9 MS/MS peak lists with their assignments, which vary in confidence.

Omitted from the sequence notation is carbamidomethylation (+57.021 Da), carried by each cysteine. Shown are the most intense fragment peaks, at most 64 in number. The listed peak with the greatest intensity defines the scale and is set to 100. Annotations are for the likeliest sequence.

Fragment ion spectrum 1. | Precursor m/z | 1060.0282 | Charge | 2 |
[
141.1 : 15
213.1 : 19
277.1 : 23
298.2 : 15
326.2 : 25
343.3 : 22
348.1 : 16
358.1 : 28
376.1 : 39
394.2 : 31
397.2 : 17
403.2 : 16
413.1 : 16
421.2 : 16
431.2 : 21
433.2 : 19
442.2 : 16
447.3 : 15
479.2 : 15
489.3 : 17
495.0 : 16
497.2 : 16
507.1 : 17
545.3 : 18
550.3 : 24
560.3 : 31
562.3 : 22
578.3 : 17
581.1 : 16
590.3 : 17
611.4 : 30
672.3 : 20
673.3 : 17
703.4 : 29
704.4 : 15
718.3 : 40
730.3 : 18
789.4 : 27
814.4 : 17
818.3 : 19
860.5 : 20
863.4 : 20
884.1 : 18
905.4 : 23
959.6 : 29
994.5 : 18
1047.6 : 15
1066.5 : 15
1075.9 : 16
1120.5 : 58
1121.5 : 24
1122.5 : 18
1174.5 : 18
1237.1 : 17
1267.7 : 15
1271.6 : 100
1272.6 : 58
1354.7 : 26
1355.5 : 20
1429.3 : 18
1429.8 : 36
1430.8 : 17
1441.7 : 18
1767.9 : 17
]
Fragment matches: 343.3 y3; 442.2 y4; 703.4 y6; 905.4 y8; 1120.5 y10; 1267.7 y11; 1354.7 y12; 1441.7 y13; 884.1 y16++; 326.2 y3-NH3; 704.4 y6 isotope; 1121.5 y10 isotope; 1355.5 y12 isotope
Interpretation: ALPAPDISSFSQSDNFVAPR
Conf.: 99%
Modified residues: none
Formula: C94H143N25O31
From protein: Amino acid adenylation domain (Tery_2968, Q110E8)
Order not shown by the fragments: A1-A4, P5-I7, S11-Q12, S13-D14, N15-F16, A18-R20

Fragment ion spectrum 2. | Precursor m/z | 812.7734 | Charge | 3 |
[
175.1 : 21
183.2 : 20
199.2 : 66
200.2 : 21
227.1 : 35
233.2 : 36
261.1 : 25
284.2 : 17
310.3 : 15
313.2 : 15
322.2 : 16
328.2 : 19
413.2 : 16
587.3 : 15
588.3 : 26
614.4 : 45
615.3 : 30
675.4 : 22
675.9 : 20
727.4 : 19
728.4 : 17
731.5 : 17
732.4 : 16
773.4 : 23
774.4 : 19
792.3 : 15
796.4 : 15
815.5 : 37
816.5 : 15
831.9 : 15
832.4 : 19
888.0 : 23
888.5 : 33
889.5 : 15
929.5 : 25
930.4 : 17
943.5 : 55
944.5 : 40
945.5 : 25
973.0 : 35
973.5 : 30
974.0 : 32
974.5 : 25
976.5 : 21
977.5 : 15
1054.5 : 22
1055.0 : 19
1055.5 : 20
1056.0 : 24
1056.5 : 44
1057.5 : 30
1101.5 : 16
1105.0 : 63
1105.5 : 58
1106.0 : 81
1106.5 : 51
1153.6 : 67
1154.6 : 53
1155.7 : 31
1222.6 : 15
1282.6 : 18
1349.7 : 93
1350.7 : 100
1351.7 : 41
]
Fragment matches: 976.5 y8; 1349.7 y11; 675.4 y11++; 261.1 b2; 233.2 a2; 977.5 y8 isotope
Interpretation: IFVENANWIPLYFTTRPNLK
Conf.: 90%
Modified residues: none
Formula: C117H174N28O29
From protein: Methyltransferase type 11 (Tery_3753, Q10Y69)
Order not shown by the fragments: I1-F2, V3-I9, P10-Y12, F13-K20

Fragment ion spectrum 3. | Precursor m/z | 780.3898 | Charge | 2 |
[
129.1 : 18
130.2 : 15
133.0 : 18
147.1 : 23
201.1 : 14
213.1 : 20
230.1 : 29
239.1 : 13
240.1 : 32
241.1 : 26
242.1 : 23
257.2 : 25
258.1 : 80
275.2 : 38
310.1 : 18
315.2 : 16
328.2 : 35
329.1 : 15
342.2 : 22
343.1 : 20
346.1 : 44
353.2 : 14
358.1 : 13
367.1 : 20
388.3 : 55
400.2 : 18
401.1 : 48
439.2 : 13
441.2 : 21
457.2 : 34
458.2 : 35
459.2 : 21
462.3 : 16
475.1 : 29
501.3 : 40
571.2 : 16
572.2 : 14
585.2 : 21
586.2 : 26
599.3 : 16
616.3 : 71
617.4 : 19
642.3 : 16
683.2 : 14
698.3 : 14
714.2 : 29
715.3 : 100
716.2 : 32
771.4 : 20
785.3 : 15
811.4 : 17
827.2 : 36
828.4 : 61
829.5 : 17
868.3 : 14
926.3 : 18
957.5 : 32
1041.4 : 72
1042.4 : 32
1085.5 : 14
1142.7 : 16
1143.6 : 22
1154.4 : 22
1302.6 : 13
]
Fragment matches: 147.1 y1; 275.2 y2; 388.3 y3; 501.3 y4; 616.3 y5; 715.3 y6; 358.1 y6++; 828.4 y7; 957.5 y8; 1085.5 y9; 1142.7 y10; 1302.6 y11; 258.1 b2; 475.1 b4; 129.1 y1-H2O; 257.2 y2-H2O; 599.3 y5-NH3; 811.4 y7-NH3; 240.1 b2-H2O; 400.2 b3-H2O; 401.1 b3-NH3; 457.2 b4-H2O; 458.2 b4-NH3; 585.2 b5-H2O; 586.2 b5-NH3; 714.2 b6-H2O; 827.2 b7-H2O; 926.3 b8-H2O; 1041.4 b9-H2O; 1154.4 b10-H2O; 230.1 a2; 771.4 p-H2O++; 617.4 y5 isotope; 716.2 y6 isotope; 829.5 y7 isotope; 1042.4 b9-H2O isotope
Interpretation: QECGQELVDILQK
Conf.: 99%
Modified residues: only the fixed ones
Formula: C65H110N18O24S
From protein: Phosphoenolpyruvate carboxylase (ppc, Q117S5)
Order not shown by the fragments: Q1-E2

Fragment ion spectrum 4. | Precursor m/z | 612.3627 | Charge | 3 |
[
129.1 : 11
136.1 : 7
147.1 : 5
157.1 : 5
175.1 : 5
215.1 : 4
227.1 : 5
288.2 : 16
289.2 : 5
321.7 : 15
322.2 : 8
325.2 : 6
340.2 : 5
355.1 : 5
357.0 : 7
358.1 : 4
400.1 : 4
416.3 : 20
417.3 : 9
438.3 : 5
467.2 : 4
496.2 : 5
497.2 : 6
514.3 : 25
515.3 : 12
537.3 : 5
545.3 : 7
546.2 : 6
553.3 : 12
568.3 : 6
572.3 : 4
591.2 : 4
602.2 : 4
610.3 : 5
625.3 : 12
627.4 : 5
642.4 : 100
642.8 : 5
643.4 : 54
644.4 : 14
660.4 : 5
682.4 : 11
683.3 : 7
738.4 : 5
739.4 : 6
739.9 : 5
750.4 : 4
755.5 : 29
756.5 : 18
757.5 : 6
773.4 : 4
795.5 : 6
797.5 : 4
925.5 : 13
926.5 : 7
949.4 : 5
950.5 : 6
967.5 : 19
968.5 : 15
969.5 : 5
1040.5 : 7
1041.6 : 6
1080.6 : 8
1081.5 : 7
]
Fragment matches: 147.1 y1; 416.3 y3; 545.3 y4; 642.4 y5; 321.7 y5++; 755.5 y6; 925.5 y8; 1040.5 y9; 739.4 y13++; 129.1 b2; 568.3 b6; 682.4 b7; 795.5 b8; 967.5 b10; 1080.6 b11; 340.2 b4-H2O; 438.3 b5-NH3; 949.4 b10-H2O; 950.5 b10-NH3; 625.3 y5-NH3 or y11-H2O++; 756.5 y6 isotope; 926.5 y8 isotope; 968.5 b10 isotope
Interpretation: GATKPINLDGIIPELRK
Conf.: 99%
Modified residues: none
Formula: C82H143N23O24
From protein: Uncharacterized protein (Tery_4593, Q10W05)
Order not shown by the fragments: G1-A2, T3-K4, P5-I6, L15-R16

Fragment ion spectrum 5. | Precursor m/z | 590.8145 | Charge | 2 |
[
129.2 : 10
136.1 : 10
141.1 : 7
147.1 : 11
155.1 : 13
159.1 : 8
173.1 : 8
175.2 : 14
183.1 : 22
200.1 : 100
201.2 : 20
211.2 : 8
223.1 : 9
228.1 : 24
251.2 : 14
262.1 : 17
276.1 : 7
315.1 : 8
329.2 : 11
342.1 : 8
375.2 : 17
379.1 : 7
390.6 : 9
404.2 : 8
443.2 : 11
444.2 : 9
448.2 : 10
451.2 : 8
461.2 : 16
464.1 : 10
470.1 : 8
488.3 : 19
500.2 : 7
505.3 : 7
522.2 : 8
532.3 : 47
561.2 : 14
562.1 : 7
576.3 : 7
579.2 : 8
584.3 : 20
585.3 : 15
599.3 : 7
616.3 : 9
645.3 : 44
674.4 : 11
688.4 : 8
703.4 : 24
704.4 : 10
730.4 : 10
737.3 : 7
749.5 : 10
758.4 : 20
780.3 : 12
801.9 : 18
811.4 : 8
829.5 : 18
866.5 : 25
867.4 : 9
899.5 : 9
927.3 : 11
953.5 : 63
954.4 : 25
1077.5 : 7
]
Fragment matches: 147.1 y1; 262.1 y2; 375.2 y3; 488.3 y4; 616.3 y5; 703.4 y6; 866.5 y7; 953.5 y8; 228.1 b2; 315.1 b3; 599.3 y5-NH3; 211.2 b2-NH3; 461.2 b4-NH3; 200.1 a2; 136.1 immonium Y; 704.4 y6 isotope; 867.4 y7 isotope; 954.4 y8 isotope
Interpretation: NLSYSQLLDK
Conf.: 99%
Modified residues: none
Formula: C52H85N13O18
From protein: ATP-dependent zinc metalloprotease FtsH (ftsH, Q10ZF7)
Order not shown by the fragments: N1-L2

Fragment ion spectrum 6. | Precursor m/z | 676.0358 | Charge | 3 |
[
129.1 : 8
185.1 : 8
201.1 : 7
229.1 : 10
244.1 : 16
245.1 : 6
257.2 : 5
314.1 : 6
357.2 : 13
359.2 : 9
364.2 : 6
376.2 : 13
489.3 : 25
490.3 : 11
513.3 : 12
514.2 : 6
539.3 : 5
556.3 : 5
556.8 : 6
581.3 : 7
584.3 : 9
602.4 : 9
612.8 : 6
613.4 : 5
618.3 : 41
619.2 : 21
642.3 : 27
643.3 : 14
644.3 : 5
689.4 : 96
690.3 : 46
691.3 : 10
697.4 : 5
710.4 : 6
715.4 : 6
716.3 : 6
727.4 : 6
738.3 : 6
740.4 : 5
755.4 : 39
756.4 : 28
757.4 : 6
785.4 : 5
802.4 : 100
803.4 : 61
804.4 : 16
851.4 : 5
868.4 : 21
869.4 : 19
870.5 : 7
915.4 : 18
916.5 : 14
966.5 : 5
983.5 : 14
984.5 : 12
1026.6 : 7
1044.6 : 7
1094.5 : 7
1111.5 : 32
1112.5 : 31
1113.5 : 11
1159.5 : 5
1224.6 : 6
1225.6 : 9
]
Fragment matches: 376.2 y3; 489.3 y4; 618.3 y5; 689.4 y6; 802.4 y7; 915.4 y8; 257.2 b2; 129.1 b2++; 314.1 b3; 513.3 b5; 642.3 b6; 755.4 b7; 868.4 b8; 983.5 b9; 1111.5 b10; 556.8 b10++; 1224.6 b11; 612.8 b11++; 244.1 y2-H2O; 359.2 y3-NH3; 785.4 y7-NH3; 1026.6 y9-NH3; 738.3 b7-NH3; 851.4 b8-NH3; 966.5 b9-NH3; 1094.5 b10-NH3; 229.1 a2; 357.2 a4; 727.4 a7; 490.3 y4 isotope; 619.2 y5 isotope; 643.3 b6 isotope; 690.3 y6 isotope; 803.4 y7 isotope
Interpretation: KQGAQEILDQILAEINRS
Conf.: 99%
Modified residues: none
Formula: C86H148N26O30
From protein: Porphobilinogen deaminase (hemC, Q10VY0)
Order not shown by the fragments: K1-Q2, A4-Q5, N16-S18

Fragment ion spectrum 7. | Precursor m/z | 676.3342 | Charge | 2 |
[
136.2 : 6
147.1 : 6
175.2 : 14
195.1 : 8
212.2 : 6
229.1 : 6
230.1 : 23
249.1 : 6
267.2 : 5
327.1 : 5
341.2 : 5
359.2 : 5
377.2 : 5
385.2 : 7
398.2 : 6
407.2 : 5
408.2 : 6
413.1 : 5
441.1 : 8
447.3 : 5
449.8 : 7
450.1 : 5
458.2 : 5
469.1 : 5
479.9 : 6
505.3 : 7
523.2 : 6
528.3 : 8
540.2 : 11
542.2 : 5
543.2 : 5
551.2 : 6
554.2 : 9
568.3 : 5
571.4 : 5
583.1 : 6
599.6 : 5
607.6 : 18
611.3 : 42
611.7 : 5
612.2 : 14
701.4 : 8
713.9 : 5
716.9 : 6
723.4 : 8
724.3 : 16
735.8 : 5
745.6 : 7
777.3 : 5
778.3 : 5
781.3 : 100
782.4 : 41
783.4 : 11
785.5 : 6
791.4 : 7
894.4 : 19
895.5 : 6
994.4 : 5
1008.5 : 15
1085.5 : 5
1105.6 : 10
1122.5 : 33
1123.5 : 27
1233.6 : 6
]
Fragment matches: 175.2 y1; 377.2 y3; 540.2 y4; 611.3 y5; 724.3 y6; 781.3 y7; 894.4 y8; 1008.5 y9; 1122.5 y10; 230.1 b2; 458.2 b4; 571.4 b5; 359.2 y3-H2O; 523.2 y4-NH3; 1105.6 y10-NH3; 1233.6 y11-NH3; 212.2 b2-H2O; 327.1 b3-NH3; 441.1 b4-NH3; 554.2 b5-NH3; 723.4 b7-H2O; 136.2 immonium Y; 782.4 y7 isotope; 895.5 y8 isotope; 1123.5 y10 isotope
Interpretation: TQNNLGIAYSDR
Conf.: 70%
Could also be: TQNNLGLAYSDR [25%]
Mass alone cannot separate the I and L versions.

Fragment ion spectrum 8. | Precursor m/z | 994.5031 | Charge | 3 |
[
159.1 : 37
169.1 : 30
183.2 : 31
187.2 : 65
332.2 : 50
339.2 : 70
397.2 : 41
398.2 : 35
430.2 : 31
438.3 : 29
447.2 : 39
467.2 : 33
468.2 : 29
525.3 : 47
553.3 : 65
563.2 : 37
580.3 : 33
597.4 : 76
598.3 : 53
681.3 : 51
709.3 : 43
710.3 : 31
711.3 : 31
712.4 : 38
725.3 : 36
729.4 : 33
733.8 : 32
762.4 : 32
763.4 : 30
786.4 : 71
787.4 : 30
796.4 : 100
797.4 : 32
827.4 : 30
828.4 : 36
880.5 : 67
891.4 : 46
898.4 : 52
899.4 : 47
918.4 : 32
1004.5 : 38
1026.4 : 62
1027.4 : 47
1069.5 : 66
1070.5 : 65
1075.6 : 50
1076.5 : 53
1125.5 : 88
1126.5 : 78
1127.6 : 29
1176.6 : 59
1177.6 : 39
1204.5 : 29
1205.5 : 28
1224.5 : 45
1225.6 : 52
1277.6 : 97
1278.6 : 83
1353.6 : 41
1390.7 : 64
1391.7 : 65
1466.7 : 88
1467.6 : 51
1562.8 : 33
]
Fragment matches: 332.2 y3; 447.2 y4; 709.3 y6; 796.4 y7; 1069.5 y10; 1466.7 y14; 733.8 y14++; 187.2 b2; 169.1 b2-H2O; 159.1 a2; 797.4 y7 isotope; 1467.6 y14 isotope
Interpretation: SVVCIEFKPGLEGVPATQSSVSYVDGQK
Conf.: 90%
Modified residues: only the fixed ones
Formula: C131H209N33O44S
From protein: Citrate synthase (Tery_1580, Q115G4)
Order not shown by the fragments: S1-V2, V3-V14, P15-Q18, S19-V21, Y23-V24, G26-K28

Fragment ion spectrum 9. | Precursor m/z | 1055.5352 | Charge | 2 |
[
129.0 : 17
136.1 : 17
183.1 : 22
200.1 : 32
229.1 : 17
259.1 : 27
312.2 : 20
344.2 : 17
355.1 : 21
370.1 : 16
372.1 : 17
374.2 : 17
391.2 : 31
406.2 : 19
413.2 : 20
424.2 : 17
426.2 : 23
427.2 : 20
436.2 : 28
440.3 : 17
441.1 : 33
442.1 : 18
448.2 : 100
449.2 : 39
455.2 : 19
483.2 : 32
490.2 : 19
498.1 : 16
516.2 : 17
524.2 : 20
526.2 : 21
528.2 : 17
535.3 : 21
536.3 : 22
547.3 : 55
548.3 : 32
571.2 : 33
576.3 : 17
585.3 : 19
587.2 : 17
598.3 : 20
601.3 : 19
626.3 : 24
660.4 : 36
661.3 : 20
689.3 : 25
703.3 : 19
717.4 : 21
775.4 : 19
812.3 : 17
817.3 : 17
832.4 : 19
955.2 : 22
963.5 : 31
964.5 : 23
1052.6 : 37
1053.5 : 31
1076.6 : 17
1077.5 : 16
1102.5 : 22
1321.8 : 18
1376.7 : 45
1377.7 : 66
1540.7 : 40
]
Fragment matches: 391.2 y3; 448.2 y4; 547.3 y5; 660.4 y6; 775.4 y7; 963.5 y9; 1076.6 y10; 1376.7 y13; 689.3 y13++; 200.1 b2; 344.2 b4; 571.2 b6; 129.0 y1-H2O; 374.2 y3-NH3; 183.1 b2-NH3; 440.3 b5-H2O; 441.1 b5-NH3; 717.4 b7-NH3; 259.1 a3; 136.1 immonium Y; 449.2 y4 isotope; 661.3 y6 isotope; 964.5 y9 isotope
Interpretation: AQSGNLYGGWITSDIVGPFK
Conf.: 99%
Modified residues: none
Formula: C97H144N24O29
From protein: DUF427 domain-containing protein (Tery_0094, Q11A75)
Order not shown by the fragments: A1-Q2, S3-G4, N5-L6, G8-W10, T12-S13, P18-K20

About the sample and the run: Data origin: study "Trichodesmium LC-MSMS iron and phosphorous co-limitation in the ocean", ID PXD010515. The sample is from Trichodesmium erythraeum IMS101. Trichodesmium erythraeum IMS101 was grown under replete, iron-limited, phosphorus-limited and Fe/P co-limited conditions. Cell lines had been selected under 380 or 750 ppm CO2 for about 7 years. The study compares label-free proteomes across nutrient and CO2 treatments with three biological replicates each. Experimental condition: strain: IMS101. Digestion enzyme: trypsin. Acquired on Orbitrap Fusion. The fragment scans are low resolution (about ±0.5 m/z).